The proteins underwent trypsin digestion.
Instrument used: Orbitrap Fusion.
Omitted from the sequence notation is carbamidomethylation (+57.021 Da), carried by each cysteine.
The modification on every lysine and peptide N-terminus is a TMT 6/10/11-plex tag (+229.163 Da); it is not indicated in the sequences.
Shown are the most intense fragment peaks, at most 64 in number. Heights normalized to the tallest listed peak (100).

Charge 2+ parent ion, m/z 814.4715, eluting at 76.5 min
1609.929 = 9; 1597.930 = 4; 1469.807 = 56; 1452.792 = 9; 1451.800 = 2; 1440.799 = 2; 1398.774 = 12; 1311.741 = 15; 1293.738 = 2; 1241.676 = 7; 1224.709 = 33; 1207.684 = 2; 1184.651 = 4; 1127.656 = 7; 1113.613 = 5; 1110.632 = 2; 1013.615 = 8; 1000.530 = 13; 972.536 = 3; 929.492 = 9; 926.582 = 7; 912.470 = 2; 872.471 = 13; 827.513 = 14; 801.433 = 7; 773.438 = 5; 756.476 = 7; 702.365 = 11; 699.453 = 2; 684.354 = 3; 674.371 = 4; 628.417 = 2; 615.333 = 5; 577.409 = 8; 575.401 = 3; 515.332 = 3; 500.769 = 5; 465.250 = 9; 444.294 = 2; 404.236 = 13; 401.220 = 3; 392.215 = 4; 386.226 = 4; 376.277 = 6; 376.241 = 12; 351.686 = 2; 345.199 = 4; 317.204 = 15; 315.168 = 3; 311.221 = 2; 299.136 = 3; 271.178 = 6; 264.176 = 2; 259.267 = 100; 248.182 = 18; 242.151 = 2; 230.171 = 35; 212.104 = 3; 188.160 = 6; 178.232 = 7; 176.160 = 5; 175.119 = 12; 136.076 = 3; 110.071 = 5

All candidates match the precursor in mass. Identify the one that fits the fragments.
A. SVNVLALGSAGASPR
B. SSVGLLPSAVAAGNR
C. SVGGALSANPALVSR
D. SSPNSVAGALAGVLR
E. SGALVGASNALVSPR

Answer: D
Matching the b and y ions to the spectrum gives 6 for A, 5 for B, 3 for C, 23 for D and 3 for E.

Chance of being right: 0.99
Ion assignments: 175.119 (y1), 212.104 (internal-PN), 230.171 (tag ion), 242.151 (internal-GAL), 271.178 (y2-NH3), 299.136 (internal-SPN), 315.168 (internal-SVAG), 317.204 (b1), 376.241 (a2), 386.226 (b2-H2O), 404.236 (b2), 444.294 (y4), 515.332 (y5), 615.333 (b4), 628.417 (y6), 674.371 (a5), 684.354 (b5-H2O), 699.453 (y7), 702.365 (b5), 756.476 (y8), 773.438 (a6), 801.433 (b6), 827.513 (y9), 872.471 (b7), 912.470 (b8-NH3), 926.582 (y10), 929.492 (b8), 972.536 (a9), 1000.530 (b9), 1013.615 (y11), 1110.632 (y12-NH3), 1113.613 (b10), 1127.656 (y12), 1184.651 (b11), 1207.684 (y13-NH3), 1224.709 (y13), 1241.676 (b12), 1293.738 (y14-H2O), 1311.741 (y14)